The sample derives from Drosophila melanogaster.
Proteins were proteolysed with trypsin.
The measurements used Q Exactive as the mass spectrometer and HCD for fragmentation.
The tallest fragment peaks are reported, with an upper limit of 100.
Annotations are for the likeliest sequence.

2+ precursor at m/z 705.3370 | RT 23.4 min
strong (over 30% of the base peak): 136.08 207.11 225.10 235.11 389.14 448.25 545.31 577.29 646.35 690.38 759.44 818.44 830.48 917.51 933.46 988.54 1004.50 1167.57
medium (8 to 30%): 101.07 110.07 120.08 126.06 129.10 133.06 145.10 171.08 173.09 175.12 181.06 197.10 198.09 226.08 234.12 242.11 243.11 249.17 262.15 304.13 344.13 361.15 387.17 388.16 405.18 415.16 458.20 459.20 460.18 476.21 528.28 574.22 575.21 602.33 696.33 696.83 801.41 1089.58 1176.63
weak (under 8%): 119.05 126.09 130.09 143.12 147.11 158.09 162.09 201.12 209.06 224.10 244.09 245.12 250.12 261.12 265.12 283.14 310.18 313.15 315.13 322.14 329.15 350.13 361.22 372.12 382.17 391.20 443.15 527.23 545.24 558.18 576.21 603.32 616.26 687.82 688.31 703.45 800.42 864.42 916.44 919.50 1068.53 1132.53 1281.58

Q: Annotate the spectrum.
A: 175.12 is y1; 262.15 is y2; 361.22 is y3; 448.25 is y4; 577.29 is y5; 690.38 is y6; 818.44 is y7; 933.46 is y8; 1004.50 is y9; 1167.57 is y10; 243.11 is b2; 158.09 is y1-NH3; 245.12 is y2-NH3; 801.41 is y7-NH3; 916.44 is y8-NH3; 225.10 is b2-H2O; 226.08 is b2-NH3; 388.16 is b3-H2O; 389.14 is b3-NH3; 459.20 is b4-H2O; 460.18 is b4-NH3; 574.22 is b5-H2O; 575.21 is b5-NH3; 101.07 is a1; 696.33 is parent-H2O(2+); 207.11 is int(YA-CO); 235.11 is int(YA); 244.09 is int(DQ); 315.13 is int(ADQ); 350.13 is int(YAD); 136.08 is immonium Y; 696.83 is parent-H2O(2+) isotope

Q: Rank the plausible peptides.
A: QNYADQLESVSR - very strong, 99%

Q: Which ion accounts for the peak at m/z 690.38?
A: The peak at m/z 690.38 is y6: the last 6 residues (LESVSR), charge 1+.

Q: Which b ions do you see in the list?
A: b2.

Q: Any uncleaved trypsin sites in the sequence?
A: Zero.

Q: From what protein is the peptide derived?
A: Fat-body protein 1 (Fbp1, Q04691), residues 482 to 493.